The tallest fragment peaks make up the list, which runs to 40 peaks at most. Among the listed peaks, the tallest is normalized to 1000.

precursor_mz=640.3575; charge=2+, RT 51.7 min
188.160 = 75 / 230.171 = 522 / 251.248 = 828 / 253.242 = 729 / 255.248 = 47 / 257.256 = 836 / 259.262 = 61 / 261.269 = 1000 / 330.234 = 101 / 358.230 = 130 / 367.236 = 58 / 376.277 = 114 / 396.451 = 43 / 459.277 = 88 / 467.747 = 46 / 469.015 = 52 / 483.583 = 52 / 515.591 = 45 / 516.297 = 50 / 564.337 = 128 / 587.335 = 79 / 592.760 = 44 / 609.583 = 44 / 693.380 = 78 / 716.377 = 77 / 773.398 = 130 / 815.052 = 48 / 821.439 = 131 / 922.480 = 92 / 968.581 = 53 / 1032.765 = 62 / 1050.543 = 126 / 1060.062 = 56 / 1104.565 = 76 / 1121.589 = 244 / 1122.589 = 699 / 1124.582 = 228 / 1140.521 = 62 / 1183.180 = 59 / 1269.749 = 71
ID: [+229.1629]-QTGAEGMK[+229.1629]
Match confidence: almost certain
Modifications: a TMT 6/10/11-plex tag on the N-terminus and a TMT 6/10/11-plex tag on K8 | Matched intensity: 23% | Neutral mass: 1278.700 Da
Annotated peaks:
  230.17 intact tag
  330.23 a1
  358.23 b1
  376.28 y1
  459.28 b2
  516.30 b3
  564.34 y3
  587.34 b4
  693.38 y4
  716.38 b5
  773.40 b6
  821.44 y6
  922.48 y7

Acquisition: The analysed material came from Mytilus galloprovincialis. Recorded for this sample: run type: fraction series; material: gills; mixed conditions: control, solvent control (acetone) and TDCPP 10 µg/L at 7 and 28 days; extract: high pH reversed-phase peptide fraction; fraction: fraction 4. For digestion, trypsin was used. Spectra were acquired on LTQ Orbitrap Elite.